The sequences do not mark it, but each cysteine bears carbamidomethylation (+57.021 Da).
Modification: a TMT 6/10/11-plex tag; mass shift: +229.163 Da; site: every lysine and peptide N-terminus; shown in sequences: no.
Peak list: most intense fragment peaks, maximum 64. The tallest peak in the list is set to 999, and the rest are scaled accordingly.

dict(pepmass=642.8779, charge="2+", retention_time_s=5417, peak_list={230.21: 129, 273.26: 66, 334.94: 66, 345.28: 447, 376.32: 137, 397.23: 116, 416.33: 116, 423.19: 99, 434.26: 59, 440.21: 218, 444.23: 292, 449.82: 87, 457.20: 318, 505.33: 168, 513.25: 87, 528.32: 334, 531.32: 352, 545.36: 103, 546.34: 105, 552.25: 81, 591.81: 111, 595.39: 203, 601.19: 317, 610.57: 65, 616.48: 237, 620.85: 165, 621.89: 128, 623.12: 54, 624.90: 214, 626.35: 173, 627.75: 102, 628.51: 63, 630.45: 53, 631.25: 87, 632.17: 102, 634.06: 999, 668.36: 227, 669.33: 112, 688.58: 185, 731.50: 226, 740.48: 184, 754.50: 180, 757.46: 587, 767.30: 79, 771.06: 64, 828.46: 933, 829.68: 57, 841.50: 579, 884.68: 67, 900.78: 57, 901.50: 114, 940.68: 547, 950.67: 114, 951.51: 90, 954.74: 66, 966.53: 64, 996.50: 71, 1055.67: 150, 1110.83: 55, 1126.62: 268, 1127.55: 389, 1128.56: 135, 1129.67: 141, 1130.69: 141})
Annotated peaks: 457.20 -> y5, 528.32 -> y6 +A, 754.50 -> y8 +LL, 841.50 -> y9 +S, 940.68 -> y10 +V, 345.28 -> b1 +D, 444.23 -> b2 +V, 531.32 -> b3 +S, 757.46 -> b5 +LL, 828.46 -> b6 +A, 996.50 -> b8 +PA, 1110.83 -> b10 +GG, 440.21 -> y5-NH3, 513.25 -> b3-H2O, 626.35 -> b4-H2O, 416.33 -> a2, 616.48 -> a4, 634.06 -> precursor-H2O++
Assignment: DVSLLAPAGGR, probability 0.99
Modifications: only the fixed ones
Elemental formula: C53[13C]4H98N15[15N]O17
Precursor mass error: +0.9 ppm
Intensity explained: 53%
Bonds covered: 7 of 10
Measured neutral mass: 1283.741 Da
Order taken from the database: P7-A8

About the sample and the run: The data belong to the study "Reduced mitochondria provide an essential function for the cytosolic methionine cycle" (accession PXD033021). The sample originates from Paratrimastix pyriformis. Sample details: material: cells; tmt channels: differential centrifugation subcellular fractions (LOPIT). The protease here was trypsin. Note that the data were acquired on Orbitrap Fusion with CID fragmentation. Fragments were measured at unit resolution, so match them within 0.5 m/z.